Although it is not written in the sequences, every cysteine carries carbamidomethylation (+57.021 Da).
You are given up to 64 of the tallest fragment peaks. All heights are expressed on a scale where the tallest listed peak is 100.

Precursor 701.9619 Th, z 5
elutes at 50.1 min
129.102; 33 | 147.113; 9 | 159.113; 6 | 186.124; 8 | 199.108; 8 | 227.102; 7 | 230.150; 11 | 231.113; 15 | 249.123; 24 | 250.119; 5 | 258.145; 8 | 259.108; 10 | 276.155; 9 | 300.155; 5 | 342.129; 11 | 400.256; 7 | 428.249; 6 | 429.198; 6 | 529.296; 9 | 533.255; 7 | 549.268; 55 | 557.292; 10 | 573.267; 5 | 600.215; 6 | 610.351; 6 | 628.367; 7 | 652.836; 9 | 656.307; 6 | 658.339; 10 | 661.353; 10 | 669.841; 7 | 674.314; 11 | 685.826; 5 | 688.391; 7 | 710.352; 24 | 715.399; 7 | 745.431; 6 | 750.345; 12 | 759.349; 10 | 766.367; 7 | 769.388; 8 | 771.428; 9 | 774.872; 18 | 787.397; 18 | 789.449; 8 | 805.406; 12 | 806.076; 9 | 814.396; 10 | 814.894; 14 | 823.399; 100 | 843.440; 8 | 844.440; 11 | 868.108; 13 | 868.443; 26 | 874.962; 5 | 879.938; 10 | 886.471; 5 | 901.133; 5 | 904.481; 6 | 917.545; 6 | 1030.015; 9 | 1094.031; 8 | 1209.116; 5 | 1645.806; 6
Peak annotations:
- y1+, 147.113
- y2+, 276.155
- y4+, 533.255
- y5+, 661.353
- y6+, 789.449
- y7+, 917.545
- y10++, 652.836
- y11++, 710.352
- y12++, 774.872
- y13+, 1645.806
- y13++, 823.399
- y13+++, 549.268
- y14++, 879.938
- y18++, 1094.031
- y20+++, 806.076
- y22+++, 868.108
- y23+++, 901.133
- b7+, 805.406
- b8+, 904.481
- y1-H2O+, 129.102
- y2-H2O+, 258.145
- y6-H2O+, 771.428
- y12-NH3++, 766.367
- y13-H2O++, 814.396
- y13-NH3++, 814.894
- b2-H2O+, 259.108
- b5-H2O+, 573.267
- b6-H2O+, 674.314
- b7-H2O+, 787.397
- b8-H2O+, 886.471
- a2+, 249.123
- int. GK, 186.124
- int. PE-CO, 199.108
- int. PE, 227.102
- int. KT, 230.150
- int. EGL, 300.155
- int. PED, 342.129
- int. GKTL, 400.256
- int. KEGL, 428.249
- int. EGLE, 429.198
- int. PEDEE, 600.215
- y22+++ M+1, 868.443
Matches:
  EFEGKTLVSVTKEGLELPEDEEEKKKQEEK, probability 0.99
PTMs: none; Formula: C152H249N37O57; Matched intensity: 77%; Cleavages seen: 15 of 29; Protein: Heat shock protein HSP 90-alpha (HSP90AA1, P07900); Protein positions: 535-564; Taxon: Homo sapiens; Neutral mass: 3504.773 Da; Order not shown by the fragments: E1-L7, S9-V10, T11-K12, E13-E16, Q27-E28

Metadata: The sample was prepared from Homo sapiens. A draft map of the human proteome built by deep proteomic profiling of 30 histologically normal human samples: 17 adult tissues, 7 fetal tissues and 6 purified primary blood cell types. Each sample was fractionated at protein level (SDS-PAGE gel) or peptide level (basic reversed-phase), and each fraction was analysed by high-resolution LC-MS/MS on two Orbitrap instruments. Proteins were proteolysed with trypsin. Peptide fragmentation: HCD.